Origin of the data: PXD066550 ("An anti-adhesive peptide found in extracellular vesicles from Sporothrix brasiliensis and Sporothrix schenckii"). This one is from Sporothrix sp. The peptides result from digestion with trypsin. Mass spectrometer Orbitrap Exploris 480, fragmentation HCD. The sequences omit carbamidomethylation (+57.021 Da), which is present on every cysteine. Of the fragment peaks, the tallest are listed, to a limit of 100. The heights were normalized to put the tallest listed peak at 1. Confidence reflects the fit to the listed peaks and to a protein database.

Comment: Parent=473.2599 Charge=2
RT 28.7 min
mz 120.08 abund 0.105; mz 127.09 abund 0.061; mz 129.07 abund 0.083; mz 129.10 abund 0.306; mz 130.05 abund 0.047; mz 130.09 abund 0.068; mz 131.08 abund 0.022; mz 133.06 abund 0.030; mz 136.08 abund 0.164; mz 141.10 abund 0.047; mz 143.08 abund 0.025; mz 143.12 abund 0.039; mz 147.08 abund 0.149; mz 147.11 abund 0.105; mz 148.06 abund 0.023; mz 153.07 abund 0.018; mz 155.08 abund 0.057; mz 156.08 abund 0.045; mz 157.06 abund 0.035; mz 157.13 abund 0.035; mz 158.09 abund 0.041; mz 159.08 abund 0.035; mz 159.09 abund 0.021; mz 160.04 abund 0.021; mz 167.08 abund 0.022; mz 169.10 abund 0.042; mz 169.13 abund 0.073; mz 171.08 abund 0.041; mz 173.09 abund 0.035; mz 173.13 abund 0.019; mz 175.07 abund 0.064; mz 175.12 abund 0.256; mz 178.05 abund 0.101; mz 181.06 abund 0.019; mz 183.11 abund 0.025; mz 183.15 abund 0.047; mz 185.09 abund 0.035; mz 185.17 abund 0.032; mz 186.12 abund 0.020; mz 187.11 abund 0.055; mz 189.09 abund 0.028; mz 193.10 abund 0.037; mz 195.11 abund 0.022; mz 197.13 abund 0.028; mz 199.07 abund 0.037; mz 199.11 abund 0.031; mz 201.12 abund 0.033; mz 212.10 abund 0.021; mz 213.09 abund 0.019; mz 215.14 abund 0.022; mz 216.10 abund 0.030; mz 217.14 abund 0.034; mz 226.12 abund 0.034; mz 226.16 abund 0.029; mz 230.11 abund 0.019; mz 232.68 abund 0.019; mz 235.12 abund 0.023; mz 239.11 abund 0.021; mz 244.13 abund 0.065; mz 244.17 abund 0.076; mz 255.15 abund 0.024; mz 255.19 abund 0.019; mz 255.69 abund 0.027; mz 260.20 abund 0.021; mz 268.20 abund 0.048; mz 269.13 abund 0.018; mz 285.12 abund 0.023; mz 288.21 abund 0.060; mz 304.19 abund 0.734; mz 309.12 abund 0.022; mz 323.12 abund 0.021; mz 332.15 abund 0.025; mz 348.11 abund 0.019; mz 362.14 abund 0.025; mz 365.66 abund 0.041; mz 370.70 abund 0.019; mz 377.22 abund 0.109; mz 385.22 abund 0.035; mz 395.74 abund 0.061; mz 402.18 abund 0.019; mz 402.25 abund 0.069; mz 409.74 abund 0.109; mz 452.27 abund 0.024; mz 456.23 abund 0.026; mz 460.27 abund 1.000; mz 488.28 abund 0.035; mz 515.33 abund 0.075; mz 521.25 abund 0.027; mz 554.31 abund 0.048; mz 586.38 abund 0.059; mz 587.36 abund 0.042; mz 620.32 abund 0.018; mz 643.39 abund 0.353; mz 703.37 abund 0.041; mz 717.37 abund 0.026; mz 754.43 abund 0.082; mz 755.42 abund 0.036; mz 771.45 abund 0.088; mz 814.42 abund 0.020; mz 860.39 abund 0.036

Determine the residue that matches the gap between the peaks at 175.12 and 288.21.
Delta = 113.09; match: leucine or isoleucine (L/I) (residue mass 113.08).

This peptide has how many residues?
Residues: 9.

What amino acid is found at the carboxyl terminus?
R (arginine).

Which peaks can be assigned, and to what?
147.08	a2
157.06	b2-H2O
158.09	y1-NH3
175.07	b2
175.12	y1
285.12	b3-H2O
288.21	y2
385.22	y3-NH3
402.25	y3
515.33	y4
586.38	y5
643.39	y6
754.43	y7-NH3
771.45	y7

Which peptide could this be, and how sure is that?
SSQGALNLR
Match probability: 99%

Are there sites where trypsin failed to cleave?
None.

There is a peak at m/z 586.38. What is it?
Ion: y5. m/z: 586.38. Corresponds to the last 5 residues (ALNLR), charge 1+.

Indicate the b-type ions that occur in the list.
b2.